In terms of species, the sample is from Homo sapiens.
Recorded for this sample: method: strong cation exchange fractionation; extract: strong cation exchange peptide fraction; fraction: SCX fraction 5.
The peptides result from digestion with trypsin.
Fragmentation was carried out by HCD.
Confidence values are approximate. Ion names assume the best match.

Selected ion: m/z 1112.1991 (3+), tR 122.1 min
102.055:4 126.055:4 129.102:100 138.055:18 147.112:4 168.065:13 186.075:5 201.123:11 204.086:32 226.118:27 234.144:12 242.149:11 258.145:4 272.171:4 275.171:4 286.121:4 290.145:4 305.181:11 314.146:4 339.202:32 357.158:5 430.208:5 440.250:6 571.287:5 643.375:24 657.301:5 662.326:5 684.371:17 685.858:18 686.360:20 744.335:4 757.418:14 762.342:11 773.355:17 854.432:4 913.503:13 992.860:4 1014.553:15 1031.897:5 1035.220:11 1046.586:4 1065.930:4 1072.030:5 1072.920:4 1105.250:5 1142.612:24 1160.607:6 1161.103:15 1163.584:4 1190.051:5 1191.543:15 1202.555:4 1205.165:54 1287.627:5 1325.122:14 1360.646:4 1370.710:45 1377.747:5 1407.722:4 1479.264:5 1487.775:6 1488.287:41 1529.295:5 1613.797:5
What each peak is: {"y1 +K": 147.112, "y2 +S": 234.144, "y3 +A": 305.181, "y6 +PQL": 643.375, "y7 +N": 757.418, "y9 +GV": 913.503, "y10 +T": 1014.553, "y12 +GA": 1142.612, "y14 +PM": 1370.710, "y14^2": 685.858, "y17 +GGQ(deam)": 1613.797, "b8": 762.342, "b12": 1191.543, "y1-H2O": 129.102, "y4-NH3^2": 201.123, "b7-H2O": 657.301, "b8-H2O": 744.335, "internal-TGV": 258.145, "internal-PMG": 286.121, "internal-QAGG": 314.146, "internal-PQL": 339.202, "internal-PMGA": 357.158, "internal-PFGQ": 430.208, "y14^2 M+1": 686.360}
Best match: MGITGNTSPFGQPFSQAGGQ(deam)PMGATGVNPQLASK
Assignment confidence: medium
Close rivals: MGITGNTSPFGQPFSQAGGQPMGATGVNPQLASK with an M+1 precursor (very low); MGITGNTSPFGQPFSQ(deam)AGGQPMGATGVNPQLASK (very low)
Protein match: CREB-binding protein (CREBBP, Q92793); Observed mass: 3333.575 Da